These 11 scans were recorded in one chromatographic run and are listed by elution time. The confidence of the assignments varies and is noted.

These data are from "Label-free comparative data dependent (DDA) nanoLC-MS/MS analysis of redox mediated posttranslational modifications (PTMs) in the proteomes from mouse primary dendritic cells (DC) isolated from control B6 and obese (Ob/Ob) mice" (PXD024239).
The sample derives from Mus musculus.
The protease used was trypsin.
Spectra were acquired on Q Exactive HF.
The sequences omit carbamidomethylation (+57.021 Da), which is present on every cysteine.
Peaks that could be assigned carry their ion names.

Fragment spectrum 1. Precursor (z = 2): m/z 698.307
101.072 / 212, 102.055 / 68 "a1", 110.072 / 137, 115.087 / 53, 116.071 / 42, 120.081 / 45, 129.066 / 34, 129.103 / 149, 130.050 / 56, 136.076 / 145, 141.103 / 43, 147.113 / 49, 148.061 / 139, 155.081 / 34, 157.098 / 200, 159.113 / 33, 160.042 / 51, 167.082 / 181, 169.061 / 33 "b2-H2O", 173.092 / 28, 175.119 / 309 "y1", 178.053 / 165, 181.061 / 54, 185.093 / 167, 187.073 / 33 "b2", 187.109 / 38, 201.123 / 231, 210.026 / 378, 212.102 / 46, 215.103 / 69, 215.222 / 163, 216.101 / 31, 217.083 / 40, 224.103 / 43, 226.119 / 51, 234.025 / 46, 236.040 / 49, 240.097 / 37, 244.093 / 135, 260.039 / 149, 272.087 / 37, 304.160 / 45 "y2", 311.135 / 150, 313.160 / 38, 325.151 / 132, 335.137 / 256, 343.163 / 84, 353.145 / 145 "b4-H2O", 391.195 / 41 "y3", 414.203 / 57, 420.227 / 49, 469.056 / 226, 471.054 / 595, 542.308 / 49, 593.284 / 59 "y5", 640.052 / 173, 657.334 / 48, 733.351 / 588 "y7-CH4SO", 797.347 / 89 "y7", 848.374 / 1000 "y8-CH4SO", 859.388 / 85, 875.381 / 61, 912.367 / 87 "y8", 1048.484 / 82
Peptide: EGPSIDGM(ox)TTSER
Estimated probability: 85%

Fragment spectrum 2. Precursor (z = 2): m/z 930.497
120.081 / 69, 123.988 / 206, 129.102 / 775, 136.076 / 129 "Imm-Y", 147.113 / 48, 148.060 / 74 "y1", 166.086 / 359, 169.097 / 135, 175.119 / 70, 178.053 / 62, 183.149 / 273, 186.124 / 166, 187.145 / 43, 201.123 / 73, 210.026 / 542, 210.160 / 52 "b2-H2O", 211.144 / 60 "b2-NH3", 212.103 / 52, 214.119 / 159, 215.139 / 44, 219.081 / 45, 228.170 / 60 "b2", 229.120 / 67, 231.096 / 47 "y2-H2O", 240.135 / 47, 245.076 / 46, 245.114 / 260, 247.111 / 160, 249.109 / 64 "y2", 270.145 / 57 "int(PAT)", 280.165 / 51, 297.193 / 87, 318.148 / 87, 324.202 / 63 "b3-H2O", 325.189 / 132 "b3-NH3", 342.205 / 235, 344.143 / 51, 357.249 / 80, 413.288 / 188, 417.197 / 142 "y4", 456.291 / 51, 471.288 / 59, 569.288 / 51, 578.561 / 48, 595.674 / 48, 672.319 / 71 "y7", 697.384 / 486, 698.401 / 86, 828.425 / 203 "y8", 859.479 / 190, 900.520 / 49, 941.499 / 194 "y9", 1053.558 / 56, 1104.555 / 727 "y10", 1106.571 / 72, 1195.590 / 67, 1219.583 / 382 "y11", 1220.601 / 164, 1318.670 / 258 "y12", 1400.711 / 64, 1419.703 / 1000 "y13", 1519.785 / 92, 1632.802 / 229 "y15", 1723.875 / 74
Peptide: KVNVTVDYIRPASPATE
Estimated probability: 99%

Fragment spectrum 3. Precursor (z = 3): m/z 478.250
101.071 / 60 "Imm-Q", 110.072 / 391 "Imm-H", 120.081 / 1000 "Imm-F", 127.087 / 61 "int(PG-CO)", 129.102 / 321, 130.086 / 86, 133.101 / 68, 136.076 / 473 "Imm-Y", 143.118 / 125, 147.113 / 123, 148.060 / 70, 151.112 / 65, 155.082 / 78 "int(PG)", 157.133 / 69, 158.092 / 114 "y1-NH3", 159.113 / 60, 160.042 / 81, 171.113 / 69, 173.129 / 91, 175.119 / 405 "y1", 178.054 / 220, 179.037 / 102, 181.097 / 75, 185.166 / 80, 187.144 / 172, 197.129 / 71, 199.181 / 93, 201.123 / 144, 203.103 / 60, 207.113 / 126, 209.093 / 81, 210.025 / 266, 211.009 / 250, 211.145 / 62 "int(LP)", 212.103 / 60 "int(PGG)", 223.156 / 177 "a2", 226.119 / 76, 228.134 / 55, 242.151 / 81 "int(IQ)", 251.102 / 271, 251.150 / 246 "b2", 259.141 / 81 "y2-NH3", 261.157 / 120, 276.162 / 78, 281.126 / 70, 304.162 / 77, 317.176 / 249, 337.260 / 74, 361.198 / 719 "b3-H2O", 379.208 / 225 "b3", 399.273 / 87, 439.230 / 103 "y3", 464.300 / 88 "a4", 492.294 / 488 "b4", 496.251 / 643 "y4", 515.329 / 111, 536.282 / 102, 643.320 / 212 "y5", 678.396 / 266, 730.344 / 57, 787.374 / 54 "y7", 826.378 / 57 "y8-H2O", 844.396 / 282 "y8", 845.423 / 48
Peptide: HIQLPGGSFGYTR
Estimated probability: 99%

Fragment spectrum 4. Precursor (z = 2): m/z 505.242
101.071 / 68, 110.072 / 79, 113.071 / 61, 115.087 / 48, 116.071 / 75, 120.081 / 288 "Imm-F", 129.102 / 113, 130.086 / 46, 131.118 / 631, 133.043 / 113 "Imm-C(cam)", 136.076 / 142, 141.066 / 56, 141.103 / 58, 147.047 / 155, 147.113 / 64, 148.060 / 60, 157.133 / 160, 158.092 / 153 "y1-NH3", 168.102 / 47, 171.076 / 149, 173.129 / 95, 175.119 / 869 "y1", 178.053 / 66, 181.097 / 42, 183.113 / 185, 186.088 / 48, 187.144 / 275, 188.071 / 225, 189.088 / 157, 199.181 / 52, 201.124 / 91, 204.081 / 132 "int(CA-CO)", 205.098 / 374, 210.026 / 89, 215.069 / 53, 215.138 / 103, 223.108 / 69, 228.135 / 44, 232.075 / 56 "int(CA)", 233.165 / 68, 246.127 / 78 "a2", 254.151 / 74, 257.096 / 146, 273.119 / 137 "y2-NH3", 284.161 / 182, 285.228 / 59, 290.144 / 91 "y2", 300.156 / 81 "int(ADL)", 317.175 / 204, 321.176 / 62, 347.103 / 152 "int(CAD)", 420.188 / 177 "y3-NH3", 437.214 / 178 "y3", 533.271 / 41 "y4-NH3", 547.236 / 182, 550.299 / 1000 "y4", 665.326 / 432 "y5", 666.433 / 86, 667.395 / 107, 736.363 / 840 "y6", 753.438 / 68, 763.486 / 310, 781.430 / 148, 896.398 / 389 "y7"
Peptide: LCADLFDR
Estimated probability: 99%

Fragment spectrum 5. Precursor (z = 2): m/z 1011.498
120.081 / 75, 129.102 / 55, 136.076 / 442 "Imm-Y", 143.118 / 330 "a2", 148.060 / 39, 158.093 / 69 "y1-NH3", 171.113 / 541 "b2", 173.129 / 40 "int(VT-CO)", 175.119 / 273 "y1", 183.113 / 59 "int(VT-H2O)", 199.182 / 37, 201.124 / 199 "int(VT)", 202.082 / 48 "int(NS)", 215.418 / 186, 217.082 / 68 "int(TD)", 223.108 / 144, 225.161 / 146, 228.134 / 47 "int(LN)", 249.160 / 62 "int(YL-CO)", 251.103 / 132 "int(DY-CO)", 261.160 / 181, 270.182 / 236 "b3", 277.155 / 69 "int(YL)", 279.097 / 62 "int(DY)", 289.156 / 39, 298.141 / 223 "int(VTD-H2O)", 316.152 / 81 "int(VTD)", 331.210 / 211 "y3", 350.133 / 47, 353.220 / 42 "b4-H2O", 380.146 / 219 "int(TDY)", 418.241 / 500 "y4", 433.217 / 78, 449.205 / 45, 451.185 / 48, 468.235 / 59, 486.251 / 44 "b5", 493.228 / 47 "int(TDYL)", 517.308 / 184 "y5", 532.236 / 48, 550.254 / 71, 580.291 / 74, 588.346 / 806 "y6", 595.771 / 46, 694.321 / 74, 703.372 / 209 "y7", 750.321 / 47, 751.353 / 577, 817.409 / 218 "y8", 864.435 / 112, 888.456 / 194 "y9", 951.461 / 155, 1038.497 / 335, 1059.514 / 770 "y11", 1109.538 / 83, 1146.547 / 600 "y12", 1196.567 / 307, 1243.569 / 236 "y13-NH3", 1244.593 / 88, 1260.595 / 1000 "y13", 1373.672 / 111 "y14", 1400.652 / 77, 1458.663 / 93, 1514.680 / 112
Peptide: AVVTDYLNSGNANDAVSGVR
Estimated probability: 99%

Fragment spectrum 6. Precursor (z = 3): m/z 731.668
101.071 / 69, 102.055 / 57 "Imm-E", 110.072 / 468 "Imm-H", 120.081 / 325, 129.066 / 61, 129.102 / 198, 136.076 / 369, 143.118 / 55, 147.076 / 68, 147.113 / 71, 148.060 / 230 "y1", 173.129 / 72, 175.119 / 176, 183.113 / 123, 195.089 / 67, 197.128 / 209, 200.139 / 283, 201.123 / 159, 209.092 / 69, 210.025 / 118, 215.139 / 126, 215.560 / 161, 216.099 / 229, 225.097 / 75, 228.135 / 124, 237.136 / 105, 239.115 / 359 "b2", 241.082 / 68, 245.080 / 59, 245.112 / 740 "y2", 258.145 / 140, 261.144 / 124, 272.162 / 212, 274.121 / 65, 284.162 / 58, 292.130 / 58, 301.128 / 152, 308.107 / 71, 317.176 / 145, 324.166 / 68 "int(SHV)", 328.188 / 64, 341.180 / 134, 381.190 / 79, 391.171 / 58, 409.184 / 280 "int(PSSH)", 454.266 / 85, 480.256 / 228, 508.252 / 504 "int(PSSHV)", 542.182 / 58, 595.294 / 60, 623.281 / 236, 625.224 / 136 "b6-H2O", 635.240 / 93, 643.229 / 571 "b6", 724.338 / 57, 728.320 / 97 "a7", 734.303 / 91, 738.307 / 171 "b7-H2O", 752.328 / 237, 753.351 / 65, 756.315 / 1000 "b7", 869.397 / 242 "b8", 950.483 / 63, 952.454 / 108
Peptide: THSDSDILTNIEDPSSHVPE
Estimated probability: 90%

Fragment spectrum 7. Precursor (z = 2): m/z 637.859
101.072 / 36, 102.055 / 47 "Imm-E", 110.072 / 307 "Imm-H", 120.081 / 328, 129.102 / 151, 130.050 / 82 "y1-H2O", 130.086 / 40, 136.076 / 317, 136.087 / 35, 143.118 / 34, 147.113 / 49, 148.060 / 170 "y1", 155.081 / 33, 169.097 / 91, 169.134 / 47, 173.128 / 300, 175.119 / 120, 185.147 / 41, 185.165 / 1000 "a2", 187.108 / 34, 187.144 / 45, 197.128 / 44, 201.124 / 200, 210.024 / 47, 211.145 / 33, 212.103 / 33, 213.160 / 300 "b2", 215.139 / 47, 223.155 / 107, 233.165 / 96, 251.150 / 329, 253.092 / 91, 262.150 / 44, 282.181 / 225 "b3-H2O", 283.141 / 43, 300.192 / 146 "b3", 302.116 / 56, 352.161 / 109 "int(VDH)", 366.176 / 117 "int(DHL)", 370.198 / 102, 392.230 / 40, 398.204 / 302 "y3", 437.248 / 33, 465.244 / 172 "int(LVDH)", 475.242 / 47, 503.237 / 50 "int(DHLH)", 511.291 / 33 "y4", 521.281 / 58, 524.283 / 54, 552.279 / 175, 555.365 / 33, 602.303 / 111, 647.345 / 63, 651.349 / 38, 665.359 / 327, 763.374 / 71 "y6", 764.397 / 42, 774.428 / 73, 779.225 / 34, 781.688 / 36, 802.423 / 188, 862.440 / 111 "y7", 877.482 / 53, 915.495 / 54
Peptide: LVSLVDHLHLE
Estimated probability: 99%

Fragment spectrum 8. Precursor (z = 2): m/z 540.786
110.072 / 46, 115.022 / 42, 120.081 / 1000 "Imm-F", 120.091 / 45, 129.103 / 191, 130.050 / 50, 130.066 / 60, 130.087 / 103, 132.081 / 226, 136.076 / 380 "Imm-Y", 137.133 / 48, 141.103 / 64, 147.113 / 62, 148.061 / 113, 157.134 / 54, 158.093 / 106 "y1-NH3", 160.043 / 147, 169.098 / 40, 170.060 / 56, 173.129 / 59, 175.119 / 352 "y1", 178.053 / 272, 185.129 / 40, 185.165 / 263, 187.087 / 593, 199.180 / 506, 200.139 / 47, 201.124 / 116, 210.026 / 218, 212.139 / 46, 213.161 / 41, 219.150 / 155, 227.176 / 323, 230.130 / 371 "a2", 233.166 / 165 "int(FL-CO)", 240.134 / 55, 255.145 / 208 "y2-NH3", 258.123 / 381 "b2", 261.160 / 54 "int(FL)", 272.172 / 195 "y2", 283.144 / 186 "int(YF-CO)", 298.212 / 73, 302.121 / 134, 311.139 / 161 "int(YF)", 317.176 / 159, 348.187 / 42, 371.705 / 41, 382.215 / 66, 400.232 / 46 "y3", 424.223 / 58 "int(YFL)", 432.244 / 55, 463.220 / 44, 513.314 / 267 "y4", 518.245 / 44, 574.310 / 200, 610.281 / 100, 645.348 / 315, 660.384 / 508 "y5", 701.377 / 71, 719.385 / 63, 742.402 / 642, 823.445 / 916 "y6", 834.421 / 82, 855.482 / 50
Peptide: AWYFLQPR
Estimated probability: 99%

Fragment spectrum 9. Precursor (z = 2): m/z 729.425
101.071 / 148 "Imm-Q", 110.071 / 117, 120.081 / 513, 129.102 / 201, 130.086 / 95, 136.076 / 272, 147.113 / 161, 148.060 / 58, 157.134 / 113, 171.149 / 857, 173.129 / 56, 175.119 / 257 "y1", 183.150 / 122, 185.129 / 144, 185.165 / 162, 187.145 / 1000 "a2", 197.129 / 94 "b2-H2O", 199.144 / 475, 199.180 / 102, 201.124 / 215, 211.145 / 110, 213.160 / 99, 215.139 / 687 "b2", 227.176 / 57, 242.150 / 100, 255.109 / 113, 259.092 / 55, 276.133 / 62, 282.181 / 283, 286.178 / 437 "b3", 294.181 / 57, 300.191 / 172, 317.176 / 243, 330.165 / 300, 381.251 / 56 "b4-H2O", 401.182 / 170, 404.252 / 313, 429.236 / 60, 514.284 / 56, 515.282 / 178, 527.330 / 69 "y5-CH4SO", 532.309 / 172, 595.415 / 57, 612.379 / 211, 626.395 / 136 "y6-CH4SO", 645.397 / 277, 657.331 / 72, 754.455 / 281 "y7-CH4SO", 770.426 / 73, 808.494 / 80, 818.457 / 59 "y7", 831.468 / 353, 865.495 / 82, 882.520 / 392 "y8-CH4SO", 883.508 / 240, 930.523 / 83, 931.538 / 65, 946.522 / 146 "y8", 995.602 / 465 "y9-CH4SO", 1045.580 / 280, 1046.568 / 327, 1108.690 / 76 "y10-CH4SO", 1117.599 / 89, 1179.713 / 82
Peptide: TLALLQQVM(ox)GVLR
Estimated probability: 40%

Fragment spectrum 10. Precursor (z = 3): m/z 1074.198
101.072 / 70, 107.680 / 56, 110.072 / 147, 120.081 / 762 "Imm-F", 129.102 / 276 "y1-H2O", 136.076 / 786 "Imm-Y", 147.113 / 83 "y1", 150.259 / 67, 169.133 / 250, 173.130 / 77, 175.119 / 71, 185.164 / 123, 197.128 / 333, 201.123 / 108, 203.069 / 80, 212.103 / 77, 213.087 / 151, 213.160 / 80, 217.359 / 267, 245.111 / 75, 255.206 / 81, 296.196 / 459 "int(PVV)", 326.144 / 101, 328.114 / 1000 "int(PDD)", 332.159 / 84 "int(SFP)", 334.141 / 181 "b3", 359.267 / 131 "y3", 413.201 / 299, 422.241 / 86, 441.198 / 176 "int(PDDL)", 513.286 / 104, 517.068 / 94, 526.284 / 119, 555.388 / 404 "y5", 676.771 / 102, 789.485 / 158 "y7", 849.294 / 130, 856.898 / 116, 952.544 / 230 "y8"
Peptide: GEFVSM(ox)GVISDGNSYGVPDDLLYSFPVVIK
Estimated probability: 60%

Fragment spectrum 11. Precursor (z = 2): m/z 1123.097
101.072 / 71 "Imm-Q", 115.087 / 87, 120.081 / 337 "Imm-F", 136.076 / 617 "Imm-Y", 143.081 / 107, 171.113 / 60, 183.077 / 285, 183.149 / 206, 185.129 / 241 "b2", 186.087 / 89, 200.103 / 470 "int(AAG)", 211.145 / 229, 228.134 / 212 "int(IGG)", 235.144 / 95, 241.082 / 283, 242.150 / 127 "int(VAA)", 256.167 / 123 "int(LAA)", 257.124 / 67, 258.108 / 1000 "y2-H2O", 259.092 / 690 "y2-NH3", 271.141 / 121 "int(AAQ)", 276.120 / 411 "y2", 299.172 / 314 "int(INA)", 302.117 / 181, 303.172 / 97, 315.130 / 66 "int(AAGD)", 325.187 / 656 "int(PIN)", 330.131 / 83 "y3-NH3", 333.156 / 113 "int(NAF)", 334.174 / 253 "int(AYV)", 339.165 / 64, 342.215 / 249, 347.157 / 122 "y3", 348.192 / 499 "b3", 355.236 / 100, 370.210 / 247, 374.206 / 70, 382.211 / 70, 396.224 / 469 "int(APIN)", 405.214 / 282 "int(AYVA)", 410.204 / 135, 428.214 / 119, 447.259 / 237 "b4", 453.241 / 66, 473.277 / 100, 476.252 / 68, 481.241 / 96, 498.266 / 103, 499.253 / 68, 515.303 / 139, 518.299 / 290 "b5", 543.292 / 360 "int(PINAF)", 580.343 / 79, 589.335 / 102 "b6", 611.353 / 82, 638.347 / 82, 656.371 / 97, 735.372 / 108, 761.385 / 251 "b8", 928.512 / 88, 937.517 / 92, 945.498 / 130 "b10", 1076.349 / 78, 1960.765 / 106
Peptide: LAYVAAGDLAPINAFIGGLAAQE
Estimated probability: 90%